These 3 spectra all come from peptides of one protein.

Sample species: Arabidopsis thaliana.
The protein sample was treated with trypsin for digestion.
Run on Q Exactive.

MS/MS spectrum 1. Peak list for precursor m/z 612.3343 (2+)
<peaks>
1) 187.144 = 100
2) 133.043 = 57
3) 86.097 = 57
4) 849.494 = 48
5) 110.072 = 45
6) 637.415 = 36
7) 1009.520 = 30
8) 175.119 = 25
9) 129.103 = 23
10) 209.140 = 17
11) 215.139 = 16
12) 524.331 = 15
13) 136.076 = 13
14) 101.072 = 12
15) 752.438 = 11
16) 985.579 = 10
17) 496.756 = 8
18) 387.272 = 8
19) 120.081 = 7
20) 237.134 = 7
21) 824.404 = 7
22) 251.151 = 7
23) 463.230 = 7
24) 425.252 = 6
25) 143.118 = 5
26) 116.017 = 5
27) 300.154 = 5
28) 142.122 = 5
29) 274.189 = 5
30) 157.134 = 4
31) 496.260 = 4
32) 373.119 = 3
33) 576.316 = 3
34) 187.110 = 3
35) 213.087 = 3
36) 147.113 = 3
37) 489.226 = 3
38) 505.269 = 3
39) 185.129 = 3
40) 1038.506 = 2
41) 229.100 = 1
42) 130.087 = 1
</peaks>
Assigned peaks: 187.144 is a2, 133.043 is imm(C(cam)), 86.097 is imm(L/I), 849.494 is y7, 110.072 is imm(H), 637.415 is y5, 1009.520 is y8, 175.119 is y1, 215.139 is b2, 524.331 is y4, 752.438 is y6, 496.756 is y8-NH3++, 387.272 is y3, 251.151 is int. LH, 463.230 is int. PDLH, 425.252 is y7++, 274.189 is y2, 496.260 is y8-H2O++, 373.119 is int. C(cam)PD, 576.316 is int. PDLHI, 213.087 is int. PD, 505.269 is y8++
Likeliest peptide: TIC(cam)PDLHIVR, 99%

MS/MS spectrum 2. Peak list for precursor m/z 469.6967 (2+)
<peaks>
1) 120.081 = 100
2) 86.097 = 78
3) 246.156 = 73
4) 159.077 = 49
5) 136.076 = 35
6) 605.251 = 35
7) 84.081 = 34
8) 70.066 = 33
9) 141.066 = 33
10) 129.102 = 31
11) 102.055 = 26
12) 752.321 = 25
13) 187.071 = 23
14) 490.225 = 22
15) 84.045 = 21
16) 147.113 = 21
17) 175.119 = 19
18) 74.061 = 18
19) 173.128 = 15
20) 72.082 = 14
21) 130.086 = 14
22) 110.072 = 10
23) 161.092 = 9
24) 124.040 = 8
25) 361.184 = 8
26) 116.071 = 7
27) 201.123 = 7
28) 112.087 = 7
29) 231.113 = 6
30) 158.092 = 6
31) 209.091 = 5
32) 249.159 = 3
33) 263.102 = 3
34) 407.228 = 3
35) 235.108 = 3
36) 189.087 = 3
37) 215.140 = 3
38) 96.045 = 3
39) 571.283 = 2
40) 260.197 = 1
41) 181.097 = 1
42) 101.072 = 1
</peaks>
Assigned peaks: 120.081 is imm(F), 246.156 is y2, 159.077 is a2, 605.251 is y5, 102.055 is imm(E), 752.321 is y6, 187.071 is b2, 490.225 is y4, 84.045 is imm(E-H2O), 175.119 is y1, 361.184 is y3, 112.087 is imm(R-NH3), 158.092 is y1-NH3, 263.102 is int. FD, 235.108 is int. FD-CO
Likeliest peptide: GEFDEDAR, 99%

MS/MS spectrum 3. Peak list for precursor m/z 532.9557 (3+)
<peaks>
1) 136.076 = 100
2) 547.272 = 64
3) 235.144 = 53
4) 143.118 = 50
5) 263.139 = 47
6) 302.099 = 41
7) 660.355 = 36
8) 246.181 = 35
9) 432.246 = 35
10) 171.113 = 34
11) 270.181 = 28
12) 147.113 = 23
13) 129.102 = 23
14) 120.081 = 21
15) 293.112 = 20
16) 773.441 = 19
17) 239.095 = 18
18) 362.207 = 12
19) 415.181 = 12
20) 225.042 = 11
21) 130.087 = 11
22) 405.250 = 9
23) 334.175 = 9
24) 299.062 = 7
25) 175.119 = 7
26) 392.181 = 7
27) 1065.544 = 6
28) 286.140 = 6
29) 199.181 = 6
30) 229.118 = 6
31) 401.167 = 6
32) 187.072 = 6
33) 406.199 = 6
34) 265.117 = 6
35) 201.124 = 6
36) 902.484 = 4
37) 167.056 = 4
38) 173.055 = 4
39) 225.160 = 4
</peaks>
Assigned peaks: 136.076 is imm(Y), 547.272 is y5, 235.144 is int. VY-CO, 143.118 is a2, 263.139 is int. VY, 302.099 is int. DGE, 660.355 is y6, 246.181 is y2, 432.246 is y4, 171.113 is b2, 270.181 is b3, 147.113 is y1, 129.102 is y1-H2O, 293.112 is int. YE, 773.441 is y7, 362.207 is int. VVY, 415.181 is int. IDGE, 130.087 is y1-NH3, 392.181 is int. VYE, 1065.544 is y9, 286.140 is int. IDG, 229.118 is int. ID, 401.167 is int. DGEV, 187.072 is int. GE, 406.199 is int. YEL, 265.117 is int. YE-CO, 201.124 is int. ID-CO, 902.484 is y8, 173.055 is int. DG
Likeliest peptide: AVVYVYELIDGEVK, 99%

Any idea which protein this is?
Vacuolar protein sorting-associated protein 29 (VPS29, Q9STT2).

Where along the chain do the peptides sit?
TICPDLHIVR (52-61), GEFDEDAR (62-69), AVVYVYELIDGEVK (161-174).

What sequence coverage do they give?
They account for 32 of the protein's 190 residues (17%).